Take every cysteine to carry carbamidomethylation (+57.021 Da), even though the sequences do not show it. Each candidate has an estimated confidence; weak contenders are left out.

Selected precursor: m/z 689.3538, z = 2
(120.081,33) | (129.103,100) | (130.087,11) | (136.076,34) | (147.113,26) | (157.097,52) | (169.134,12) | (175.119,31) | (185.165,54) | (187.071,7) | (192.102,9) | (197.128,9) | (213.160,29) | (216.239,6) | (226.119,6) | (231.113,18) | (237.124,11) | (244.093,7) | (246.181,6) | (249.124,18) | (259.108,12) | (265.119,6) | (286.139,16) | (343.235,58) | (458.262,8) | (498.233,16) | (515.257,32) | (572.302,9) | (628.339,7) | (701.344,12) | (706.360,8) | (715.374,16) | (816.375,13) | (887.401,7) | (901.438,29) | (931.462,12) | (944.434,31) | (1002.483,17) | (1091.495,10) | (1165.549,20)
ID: IVYTGESLPQDR (0.99)
Molecular formula: C60H96N16O21 | Theoretical neutral mass: 1376.6936 Da | Matched intensity: 35% | Bonds covered: 7 of 11 | Source protein: Fimbrial chaperone (PMI0535, B4EV67) | Residues: 90-101 | Residues the ladder does not order: I1-V2, G5-E6, P9-D11
Ions assigned:
Y immonium	136.076
y1	175.119
a2	185.165
b2	213.160
y4-NH3	498.233
y4	515.257
y5	628.339
y6	715.374
y8	901.438
y9	1002.483
y10	1165.549
Probable co-eluting peptide: GVEFGADENDPVK (2+, m/z 688.82): y1 147.113, b2 157.097, y2 246.181, b3 286.139, y3 343.235, y4 458.262, y5 572.302, y6 701.344, y7 816.375, y9 944.434, y10 1091.495

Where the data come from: Organisms in this study: Candida albicans and Proteus mirabilis HI4320. The sample: strain: HI4320; medium: KBM cell culture medium; treatment: none (unconditioned medium); time: 5 h. Proteins were proteolysed with trypsin. Analysis was carried out on Q Exactive HF.